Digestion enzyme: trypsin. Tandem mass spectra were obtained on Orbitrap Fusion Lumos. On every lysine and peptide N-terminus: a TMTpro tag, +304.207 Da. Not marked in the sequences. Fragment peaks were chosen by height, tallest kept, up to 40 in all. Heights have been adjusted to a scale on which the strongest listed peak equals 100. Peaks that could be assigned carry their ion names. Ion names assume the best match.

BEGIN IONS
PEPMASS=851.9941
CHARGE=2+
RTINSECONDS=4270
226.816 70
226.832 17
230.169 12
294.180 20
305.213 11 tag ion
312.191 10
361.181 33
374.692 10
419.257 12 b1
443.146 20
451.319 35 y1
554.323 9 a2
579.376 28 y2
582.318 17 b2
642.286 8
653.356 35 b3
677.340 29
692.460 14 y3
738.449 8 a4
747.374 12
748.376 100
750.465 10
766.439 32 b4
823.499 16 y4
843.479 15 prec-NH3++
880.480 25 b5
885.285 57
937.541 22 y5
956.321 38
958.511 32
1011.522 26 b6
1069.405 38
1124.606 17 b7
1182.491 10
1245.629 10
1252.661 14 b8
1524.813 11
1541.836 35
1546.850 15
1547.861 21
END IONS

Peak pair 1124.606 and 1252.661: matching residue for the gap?
The gap comes to 128.055. The residue that fits is glutamine (Q), residue mass 128.059.

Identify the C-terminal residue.
Residue: lysine (K).

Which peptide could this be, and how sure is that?
NYAINMLQK
Posterior probability: 99%

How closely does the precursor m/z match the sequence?
Using the theoretical m/z of 851.9939, one obtains an error of +0.2 ppm.

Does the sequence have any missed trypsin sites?
It has none.

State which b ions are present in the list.
b1, b2, b3, b4, b5, b6, b7 and b8.

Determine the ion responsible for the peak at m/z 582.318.
That's b2 at m/z 582.318, in other words the first 2 residues (NY), charge 1+.